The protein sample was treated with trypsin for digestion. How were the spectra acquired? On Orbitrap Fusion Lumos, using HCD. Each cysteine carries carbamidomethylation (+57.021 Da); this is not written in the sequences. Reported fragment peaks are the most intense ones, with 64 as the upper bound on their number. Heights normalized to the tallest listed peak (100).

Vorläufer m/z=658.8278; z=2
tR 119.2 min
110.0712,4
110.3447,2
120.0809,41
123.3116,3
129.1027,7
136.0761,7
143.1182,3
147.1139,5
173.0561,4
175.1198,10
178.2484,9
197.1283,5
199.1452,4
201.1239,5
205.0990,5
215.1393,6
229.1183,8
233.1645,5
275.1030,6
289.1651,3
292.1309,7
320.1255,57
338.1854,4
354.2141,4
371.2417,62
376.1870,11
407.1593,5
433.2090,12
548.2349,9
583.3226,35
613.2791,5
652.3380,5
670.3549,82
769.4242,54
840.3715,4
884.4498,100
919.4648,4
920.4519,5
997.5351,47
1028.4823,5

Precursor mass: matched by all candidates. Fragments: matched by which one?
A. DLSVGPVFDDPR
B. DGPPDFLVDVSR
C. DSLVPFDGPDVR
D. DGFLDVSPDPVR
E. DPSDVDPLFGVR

It's D: DGFLDVSPDPVR.

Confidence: 99%
Fragment matches: 175.1198 (y1), 371.2417 (y3), 583.3226 (y5), 670.3549 (y6), 769.4242 (y7), 884.4498 (y8), 997.5351 (y9), 173.0561 (b2), 320.1255 (b3), 433.2090 (b4), 548.2349 (b5), 354.2141 (y3-NH3), 652.3380 (y6-H2O), 292.1309 (a3), 197.1283 (internal PV), 201.1239 (internal LD-CO), 205.0990 (internal GF), 229.1183 (internal LD), 376.1870 (internal FLD), 120.0809 (imm F)